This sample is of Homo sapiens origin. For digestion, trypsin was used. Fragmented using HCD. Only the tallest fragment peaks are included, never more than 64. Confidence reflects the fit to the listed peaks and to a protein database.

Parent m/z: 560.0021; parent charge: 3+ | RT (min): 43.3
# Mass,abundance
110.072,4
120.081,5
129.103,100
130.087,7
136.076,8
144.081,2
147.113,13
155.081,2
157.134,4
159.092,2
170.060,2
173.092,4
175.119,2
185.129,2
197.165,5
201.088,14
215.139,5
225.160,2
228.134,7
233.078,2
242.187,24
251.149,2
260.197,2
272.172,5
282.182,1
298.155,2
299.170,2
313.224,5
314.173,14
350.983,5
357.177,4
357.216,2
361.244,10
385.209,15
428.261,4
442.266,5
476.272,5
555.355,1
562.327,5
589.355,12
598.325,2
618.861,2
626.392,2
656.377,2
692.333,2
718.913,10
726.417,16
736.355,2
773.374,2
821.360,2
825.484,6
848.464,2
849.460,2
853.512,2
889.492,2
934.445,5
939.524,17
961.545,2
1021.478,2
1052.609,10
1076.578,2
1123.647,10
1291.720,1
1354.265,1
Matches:
- LKAEIAINVHLDTLK - 0.99
Mods: none; Monoisotopic mass: 1676.9825 Da; Precursor error: +1.2 ppm; Share of listed intensity explained: 79%; Bonds covered: 13 of 14; Source protein: Cyclic nucleotide-gated channel alpha-3 (CNGA3, Q16281); Order taken from the database: L1-K2
Annotation: {"147.11": "y(1)", "260.20": "y(2)", "361.24": "y(3)", "476.27": "y(4)", "589.36": "y(5)", "726.42": "y(6)", "825.48": "y(7)", "939.52": "y(8)", "1052.61": "y(9)", "1123.65": "y(10)", "562.33": "y(10)^2", "718.91": "y(13)^2", "242.19": "b(2)", "313.22": "b(3)", "442.27": "b(4)", "555.36": "b(5)", "626.39": "b(6)", "853.51": "b(8)", "129.10": "y(1)-H2O", "130.09": "y(1)-NH3", "225.16": "b(2)-NH3", "157.13": "internal-IA-CO", "173.09": "internal-AE-CO", "185.13": "internal-IA", "201.09": "internal-AE", "215.14": "internal-TL", "228.13": "internal-IN", "251.15": "internal-HL", "299.17": "internal-AIN", "314.17": "internal-AEI", "385.21": "internal-AEIA", "110.07": "imm. H"}